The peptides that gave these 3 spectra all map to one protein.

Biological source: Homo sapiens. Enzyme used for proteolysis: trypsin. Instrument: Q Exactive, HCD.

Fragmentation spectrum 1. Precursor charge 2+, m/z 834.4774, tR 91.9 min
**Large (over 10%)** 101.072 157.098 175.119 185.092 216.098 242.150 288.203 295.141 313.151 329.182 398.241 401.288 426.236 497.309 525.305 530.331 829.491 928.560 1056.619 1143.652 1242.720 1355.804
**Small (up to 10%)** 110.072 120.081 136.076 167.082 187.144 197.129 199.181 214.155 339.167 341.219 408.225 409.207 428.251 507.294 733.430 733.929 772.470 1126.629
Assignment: PSQLVSQVGK[GG]ELLR
Chance of being right: 99%
Other contenders: none found
Explained peaks:
101.07: immonium Q
157.10: a2
167.08: b2-H2O
175.12: y1
185.09: b2
214.16: int QL-CO
216.10: int SQ
242.15: int QL
288.20: y2
295.14: b3-H2O
313.15: b3
329.18: int SQL
341.22: int QLV
398.24: a4
401.29: y3
408.23: b4-H2O
409.21: b4-NH3
426.24: b4
428.25: int SQLV
497.31: a5
507.29: b5-H2O
525.31: b5
530.33: y4
733.43: y12-H2O^2
733.93: y12-NH3^2
772.47: y5
829.49: y6
928.56: y7
1056.62: y8
1126.63: y9-NH3
1143.65: y9
1242.72: y10
1355.80: y11

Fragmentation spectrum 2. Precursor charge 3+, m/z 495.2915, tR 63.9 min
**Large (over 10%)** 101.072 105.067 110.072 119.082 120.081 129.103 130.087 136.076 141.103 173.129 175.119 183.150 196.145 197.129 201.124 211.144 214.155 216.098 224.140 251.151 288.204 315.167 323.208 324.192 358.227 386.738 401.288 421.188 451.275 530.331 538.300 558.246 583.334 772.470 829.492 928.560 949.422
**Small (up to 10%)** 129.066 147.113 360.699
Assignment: QLVSQVGK[GG]ELLR
Chance of being right: 99%
Other contenders: none found
Explained peaks:
101.07: a1
175.12: y1
214.16: a2
224.14: b2-H2O
288.20: y2
315.17: int VSQ
323.21: b3-H2O
324.19: b3-NH3
386.74: y5^2
401.29: y3
530.33: y4
538.30: b5-H2O
772.47: y5
829.49: y6
928.56: y7

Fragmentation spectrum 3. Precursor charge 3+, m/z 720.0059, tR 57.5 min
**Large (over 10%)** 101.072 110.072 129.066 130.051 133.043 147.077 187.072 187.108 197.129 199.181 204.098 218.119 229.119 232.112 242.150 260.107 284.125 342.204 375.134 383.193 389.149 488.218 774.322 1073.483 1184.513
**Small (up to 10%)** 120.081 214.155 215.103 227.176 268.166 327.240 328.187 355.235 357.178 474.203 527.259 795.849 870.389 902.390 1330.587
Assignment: GALLDVC[Carbamidomethyl]VEQGK[GG]SC[Carbamidomethyl]HSVGQ
Chance of being right: 99%
Other contenders: none found
Explained peaks:
101.07: a2
110.07: immonium H
129.07: b2
130.05: y1-NH3
133.04: immonium C(cam)
147.08: y1
187.07: y2-NH3
187.11: int SV
199.18: int LL-CO
204.10: y2
214.16: a3
215.10: int DV
227.18: int LL
229.12: int LD
232.11: int VC[Carbamidomethyl]-CO
242.15: b3
260.11: int VC[Carbamidomethyl]
327.24: a4
328.19: int LDV
342.20: int LLD
355.24: b4
357.18: int VEQ
375.13: int DVC[Carbamidomethyl]
389.15: int C[Carbamidomethyl]VE
474.20: int DVC[Carbamidomethyl]V
488.22: int LDVC[Carbamidomethyl]
527.26: y5
774.32: y7
902.39: y15^2
1073.48: y9
1184.51: y10-NH3
1330.59: y11

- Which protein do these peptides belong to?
  DNA damage-inducible transcript 4 protein (DDIT4, Q9NX09).

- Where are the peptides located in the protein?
  PSQLVSQVGKELLR (120-133), QLVSQVGKELLR (122-133), GALLDVCVEQGKSCHSVGQ (144-162).

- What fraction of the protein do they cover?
  Covered: 33 of 232 residues = 14%.